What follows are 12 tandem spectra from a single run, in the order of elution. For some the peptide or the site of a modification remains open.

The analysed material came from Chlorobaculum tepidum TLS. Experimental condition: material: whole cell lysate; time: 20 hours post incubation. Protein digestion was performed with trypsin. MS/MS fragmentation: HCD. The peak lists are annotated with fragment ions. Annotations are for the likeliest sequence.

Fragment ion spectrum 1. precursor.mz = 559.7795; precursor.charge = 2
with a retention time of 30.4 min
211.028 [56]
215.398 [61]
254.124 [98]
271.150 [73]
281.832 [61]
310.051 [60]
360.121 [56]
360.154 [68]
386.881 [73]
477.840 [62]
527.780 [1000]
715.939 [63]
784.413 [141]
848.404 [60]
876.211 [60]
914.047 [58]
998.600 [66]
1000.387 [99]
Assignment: unknown
Neutral mass: 1117.544 Da

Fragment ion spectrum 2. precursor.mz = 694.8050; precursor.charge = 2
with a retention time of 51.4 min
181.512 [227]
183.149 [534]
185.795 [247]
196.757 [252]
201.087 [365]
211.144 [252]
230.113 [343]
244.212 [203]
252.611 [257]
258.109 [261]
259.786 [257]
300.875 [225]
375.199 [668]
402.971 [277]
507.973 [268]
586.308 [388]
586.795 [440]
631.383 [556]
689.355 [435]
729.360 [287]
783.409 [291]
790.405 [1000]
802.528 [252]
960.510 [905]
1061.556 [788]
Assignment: not identified
Neutral mass: 1387.595 Da

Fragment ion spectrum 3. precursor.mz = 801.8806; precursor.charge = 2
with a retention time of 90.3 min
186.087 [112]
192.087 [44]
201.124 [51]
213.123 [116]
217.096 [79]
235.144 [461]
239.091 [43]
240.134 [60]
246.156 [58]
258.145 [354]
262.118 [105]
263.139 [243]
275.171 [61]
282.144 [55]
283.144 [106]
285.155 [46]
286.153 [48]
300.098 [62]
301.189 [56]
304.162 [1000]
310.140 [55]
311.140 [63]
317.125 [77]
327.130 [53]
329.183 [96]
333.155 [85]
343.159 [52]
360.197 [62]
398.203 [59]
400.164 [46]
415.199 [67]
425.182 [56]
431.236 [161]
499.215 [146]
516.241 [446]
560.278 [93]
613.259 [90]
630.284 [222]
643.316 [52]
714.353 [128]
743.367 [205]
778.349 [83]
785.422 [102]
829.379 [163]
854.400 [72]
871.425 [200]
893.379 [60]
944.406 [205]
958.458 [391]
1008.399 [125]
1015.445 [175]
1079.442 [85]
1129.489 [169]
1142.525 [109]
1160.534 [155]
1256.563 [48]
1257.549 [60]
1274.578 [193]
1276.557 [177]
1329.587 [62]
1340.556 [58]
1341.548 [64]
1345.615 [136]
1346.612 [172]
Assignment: none found
Neutral mass: 1601.747 Da
Part of the spectrum fits: VYFNADDAM(ox)EANAR [z=2] - 246.156: y2; 263.139: b2; 360.197: y3; 431.236: y4; 560.278: y5; 778.349: y7; 893.379: y8; 1008.399: y9; 1079.442: y10; 1340.556: y12

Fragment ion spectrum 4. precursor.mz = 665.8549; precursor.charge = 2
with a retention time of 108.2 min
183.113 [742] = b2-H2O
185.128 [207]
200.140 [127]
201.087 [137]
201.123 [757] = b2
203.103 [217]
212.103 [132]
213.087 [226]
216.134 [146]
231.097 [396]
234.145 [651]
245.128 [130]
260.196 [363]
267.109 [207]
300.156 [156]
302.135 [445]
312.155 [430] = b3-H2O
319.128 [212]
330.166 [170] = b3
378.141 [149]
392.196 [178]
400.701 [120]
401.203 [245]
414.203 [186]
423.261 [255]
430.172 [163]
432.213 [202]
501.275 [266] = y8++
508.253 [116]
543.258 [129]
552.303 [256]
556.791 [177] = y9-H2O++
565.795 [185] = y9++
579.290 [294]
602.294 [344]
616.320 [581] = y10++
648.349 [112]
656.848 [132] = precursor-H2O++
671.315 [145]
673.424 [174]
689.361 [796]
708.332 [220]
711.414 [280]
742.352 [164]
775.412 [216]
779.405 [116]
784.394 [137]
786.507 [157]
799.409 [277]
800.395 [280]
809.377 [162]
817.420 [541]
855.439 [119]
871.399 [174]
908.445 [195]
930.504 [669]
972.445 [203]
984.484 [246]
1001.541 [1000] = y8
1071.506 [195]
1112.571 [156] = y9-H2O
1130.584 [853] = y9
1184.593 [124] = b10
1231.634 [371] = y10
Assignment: VTEVRPEPFEK
P(correct): 45%
Neutral mass: 1329.695 Da

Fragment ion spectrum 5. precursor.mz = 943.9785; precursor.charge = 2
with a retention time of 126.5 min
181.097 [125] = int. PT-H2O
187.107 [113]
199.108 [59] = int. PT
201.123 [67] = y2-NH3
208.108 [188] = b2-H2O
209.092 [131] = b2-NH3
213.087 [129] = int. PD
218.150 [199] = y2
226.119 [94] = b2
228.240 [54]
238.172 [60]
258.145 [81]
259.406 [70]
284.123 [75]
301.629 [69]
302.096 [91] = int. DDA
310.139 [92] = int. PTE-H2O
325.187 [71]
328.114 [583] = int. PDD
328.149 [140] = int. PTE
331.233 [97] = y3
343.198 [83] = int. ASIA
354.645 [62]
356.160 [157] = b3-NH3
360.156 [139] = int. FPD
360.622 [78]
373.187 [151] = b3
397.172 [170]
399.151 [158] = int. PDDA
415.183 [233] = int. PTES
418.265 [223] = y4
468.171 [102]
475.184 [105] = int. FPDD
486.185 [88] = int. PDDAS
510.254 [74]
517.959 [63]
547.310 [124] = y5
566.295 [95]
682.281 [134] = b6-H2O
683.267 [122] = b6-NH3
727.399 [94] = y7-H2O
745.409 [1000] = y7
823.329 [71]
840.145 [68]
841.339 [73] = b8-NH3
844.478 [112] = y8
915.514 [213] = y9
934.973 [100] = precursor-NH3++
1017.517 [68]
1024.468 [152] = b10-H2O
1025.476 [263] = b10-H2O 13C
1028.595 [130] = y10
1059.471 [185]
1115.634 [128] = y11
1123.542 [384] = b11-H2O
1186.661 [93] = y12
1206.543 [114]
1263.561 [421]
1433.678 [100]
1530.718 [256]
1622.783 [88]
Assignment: QPFPDDASIAVPTESLAK picked at isotope +1
P(correct): 90%
Mods: none | Elemental formula: C84H132N20O29 | Neutral mass: 1885.942 Da (M+1 peak)
Likely co-fragmented peptide: VAVSPGIGFGTYGDEYVR [z=2] - 566.295: y4; 1059.471: y9; 1206.543: y10; 1263.561: y11; 1530.718: y14

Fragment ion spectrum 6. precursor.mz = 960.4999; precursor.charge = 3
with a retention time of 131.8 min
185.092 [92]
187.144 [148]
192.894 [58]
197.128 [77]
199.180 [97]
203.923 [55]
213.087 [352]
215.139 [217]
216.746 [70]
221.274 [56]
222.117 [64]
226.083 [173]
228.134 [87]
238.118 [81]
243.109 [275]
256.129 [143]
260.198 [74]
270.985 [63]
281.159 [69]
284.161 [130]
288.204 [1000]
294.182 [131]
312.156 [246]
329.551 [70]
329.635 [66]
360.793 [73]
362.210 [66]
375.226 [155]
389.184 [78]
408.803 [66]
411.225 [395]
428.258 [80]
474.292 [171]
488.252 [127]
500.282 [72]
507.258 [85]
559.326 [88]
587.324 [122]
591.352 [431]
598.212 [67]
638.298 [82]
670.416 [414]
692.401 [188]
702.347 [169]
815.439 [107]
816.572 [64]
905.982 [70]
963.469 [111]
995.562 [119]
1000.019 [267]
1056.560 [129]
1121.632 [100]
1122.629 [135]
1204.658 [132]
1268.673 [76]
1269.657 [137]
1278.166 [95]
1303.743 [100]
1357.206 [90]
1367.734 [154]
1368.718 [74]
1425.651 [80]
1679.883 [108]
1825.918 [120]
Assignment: not identified
Neutral mass: 2878.478 Da

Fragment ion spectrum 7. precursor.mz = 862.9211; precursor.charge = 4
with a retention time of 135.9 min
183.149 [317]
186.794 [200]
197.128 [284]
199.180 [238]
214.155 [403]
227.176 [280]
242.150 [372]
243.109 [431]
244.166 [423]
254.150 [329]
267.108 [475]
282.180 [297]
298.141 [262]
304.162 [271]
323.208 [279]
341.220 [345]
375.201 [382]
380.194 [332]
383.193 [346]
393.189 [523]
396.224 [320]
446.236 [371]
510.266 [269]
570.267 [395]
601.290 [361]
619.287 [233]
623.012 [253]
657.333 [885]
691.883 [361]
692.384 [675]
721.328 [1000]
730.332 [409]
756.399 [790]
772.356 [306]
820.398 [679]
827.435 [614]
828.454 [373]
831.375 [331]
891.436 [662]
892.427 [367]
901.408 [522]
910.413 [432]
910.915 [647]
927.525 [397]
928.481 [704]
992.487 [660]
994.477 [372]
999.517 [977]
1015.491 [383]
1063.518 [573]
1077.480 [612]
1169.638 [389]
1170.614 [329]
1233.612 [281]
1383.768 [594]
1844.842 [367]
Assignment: no confident match
Neutral mass: 3447.655 Da

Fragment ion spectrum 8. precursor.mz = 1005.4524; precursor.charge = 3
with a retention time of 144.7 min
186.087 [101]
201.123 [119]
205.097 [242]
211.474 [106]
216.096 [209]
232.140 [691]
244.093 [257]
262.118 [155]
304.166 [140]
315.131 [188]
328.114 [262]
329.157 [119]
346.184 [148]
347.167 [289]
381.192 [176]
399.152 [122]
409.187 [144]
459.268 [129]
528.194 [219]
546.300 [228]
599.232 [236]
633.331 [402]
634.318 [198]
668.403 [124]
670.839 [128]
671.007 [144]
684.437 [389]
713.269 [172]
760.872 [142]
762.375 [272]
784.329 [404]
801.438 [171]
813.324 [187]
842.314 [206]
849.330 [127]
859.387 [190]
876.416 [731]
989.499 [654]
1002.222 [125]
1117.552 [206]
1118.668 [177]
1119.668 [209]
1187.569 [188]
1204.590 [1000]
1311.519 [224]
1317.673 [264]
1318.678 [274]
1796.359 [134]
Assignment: not identified
Neutral mass: 3013.335 Da
Part of the spectrum fits: GFGFVEM(ox)PDDAEANEAISQLNESSLNGR [z=3] - 205.097: b2; 232.140: y2; 262.118: b3; 346.184: y3; 409.187: b4; 459.268: y4; 546.300: y5; 633.331: y6; 762.375: y7; 784.329: b7; 876.416: y8; 989.499: y9; 1117.552: y10; 1204.590: y11; 1311.519: b12; 1317.673: y12

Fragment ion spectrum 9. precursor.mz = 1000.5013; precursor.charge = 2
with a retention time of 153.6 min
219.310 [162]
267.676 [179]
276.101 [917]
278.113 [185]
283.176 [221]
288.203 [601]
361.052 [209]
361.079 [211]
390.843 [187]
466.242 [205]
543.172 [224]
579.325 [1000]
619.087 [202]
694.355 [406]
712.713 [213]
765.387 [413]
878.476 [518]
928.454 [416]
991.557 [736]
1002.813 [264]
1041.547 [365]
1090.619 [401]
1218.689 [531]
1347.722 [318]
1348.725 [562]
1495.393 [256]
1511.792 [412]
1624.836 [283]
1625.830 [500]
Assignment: no reliable match
Neutral mass: 1998.988 Da
Part of the spectrum fits: AGM(ox)VNYEQVILADIQYR [z=2] - 276.101: b3; 466.242: y3; 579.325: y4; 694.355: y5; 765.387: y6; 878.476: y7; 991.557: y8; 1090.619: y9; 1218.689: y10; 1347.722: y11; 1624.836: y13

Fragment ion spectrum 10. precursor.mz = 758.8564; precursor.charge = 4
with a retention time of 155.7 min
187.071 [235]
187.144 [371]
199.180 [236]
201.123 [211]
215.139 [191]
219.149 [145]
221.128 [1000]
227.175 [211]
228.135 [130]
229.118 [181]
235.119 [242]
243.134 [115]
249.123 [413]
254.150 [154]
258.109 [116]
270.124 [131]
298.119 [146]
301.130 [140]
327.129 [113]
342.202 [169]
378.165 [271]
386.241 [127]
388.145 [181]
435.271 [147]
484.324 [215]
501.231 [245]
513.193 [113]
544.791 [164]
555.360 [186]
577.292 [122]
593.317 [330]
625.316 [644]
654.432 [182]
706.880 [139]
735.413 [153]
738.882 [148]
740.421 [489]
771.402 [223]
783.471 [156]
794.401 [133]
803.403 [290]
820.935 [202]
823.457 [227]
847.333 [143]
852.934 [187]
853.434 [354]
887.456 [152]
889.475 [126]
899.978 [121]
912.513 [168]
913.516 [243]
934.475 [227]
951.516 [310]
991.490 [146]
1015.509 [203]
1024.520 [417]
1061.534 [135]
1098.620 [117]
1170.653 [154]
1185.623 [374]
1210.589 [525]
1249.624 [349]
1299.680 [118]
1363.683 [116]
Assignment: no peptide assigned
Neutral mass: 3031.396 Da

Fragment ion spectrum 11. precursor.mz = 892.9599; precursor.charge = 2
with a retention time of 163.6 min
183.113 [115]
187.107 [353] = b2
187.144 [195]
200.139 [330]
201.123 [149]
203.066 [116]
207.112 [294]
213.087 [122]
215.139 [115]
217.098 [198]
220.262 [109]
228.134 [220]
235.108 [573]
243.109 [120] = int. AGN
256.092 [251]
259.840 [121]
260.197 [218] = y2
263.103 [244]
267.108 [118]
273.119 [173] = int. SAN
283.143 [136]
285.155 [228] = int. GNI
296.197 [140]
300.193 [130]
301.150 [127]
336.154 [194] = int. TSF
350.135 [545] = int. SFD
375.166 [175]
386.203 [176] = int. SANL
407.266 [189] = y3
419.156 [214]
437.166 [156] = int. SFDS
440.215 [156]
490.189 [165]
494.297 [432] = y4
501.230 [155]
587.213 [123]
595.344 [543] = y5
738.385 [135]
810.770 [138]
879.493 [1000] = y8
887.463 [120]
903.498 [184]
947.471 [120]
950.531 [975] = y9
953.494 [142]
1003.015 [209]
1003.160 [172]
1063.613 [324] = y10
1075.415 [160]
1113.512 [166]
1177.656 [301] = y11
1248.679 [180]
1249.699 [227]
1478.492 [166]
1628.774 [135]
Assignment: VSFDSANLAGNITSFIK picked at isotope +1
P(correct): 90%
Mods: none | Elemental formula: C80H126N20O26 | Neutral mass: 1783.905 Da (M+1 peak)

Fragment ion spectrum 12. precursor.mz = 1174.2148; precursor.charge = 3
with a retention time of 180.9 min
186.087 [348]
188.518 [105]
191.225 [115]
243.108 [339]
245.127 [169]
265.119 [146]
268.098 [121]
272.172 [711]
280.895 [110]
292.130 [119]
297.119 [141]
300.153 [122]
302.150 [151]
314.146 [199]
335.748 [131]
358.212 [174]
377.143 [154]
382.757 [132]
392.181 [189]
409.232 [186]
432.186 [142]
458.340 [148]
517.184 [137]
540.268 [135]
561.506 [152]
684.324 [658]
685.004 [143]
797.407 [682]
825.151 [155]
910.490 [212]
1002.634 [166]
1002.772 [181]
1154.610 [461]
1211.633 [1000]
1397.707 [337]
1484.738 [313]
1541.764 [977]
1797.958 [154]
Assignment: not identified
Neutral mass: 3519.623 Da
Part of the spectrum fits: GQGAYM(ox)TDVDGNTYLDYVGSWGPFILGSMHPR [z=3] - 186.087: b2; 243.108: b3; 272.172: y2; 314.146: b4; 409.232: y3; 540.268: y4; 684.324: y6; 797.407: y7; 910.490: y8; 1154.610: y10; 1211.633: y11; 1397.707: y12; 1484.738: y13; 1541.764: y14